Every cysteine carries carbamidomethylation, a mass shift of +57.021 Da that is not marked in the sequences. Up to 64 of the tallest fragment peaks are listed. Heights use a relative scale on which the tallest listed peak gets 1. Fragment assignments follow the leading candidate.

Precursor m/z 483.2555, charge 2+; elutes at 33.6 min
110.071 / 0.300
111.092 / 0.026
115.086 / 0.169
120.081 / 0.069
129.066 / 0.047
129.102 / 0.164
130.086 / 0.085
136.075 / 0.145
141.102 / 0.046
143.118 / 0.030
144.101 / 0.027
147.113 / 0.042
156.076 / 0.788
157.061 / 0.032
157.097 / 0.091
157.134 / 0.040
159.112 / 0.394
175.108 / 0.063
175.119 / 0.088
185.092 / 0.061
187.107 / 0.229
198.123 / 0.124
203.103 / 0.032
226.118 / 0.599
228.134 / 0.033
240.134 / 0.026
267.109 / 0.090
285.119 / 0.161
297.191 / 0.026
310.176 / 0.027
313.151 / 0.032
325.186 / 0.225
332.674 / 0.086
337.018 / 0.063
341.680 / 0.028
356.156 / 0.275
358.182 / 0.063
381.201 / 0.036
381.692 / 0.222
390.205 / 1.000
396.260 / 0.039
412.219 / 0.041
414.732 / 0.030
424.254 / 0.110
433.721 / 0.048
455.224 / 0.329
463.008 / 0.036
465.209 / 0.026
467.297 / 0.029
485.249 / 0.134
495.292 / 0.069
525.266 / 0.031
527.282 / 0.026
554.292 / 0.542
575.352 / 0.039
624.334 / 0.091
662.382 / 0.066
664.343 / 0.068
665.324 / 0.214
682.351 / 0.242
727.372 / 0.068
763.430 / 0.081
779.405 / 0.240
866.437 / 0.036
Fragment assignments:
mz,ion
156.076,y(1) +H
285.119,y(2) +E
356.156,y(3) +A
455.224,y(4) +V
554.292,y(5) +V
682.351,y(6) +Q
341.680,y(6) 2+
779.405,y(7) +P
390.205,y(7) 2+
866.437,y(8) +S
433.721,y(8) 2+
187.107,b(2) +VS
412.219,b(4) +PQ
267.109,y(2)-H2O
664.343,y(6)-H2O
665.324,y(6)-NH3
332.674,y(6)-H2O 2+
381.201,y(7)-H2O 2+
381.692,y(7)-NH3 2+
159.112,a(2)
157.097,int. SP-CO
185.092,int. SP
198.123,int. PQ-CO
226.118,int. PQ
228.134,int. QV
313.151,int. SPQ
325.186,int. PQV
424.254,int. PQVV
495.292,int. PQVVA
624.334,int. PQVVAE
110.071,imm(H)
Shortlist:
1) VSPQVVAEH (99%)
PTMs: none
Chemical formula: C42H68N12O14
Monoisotopic mass: 964.4978 Da
Precursor mass error: -1.4 ppm
Matched intensity: 78%
Bonds covered: 8 of 8
Cleavage: one end was not made by the enzyme
Order not fixed by the main ion series: none

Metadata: The protease used was trypsin. The fragmentation method was HCD, and the measurements were made on Orbitrap Exploris 480.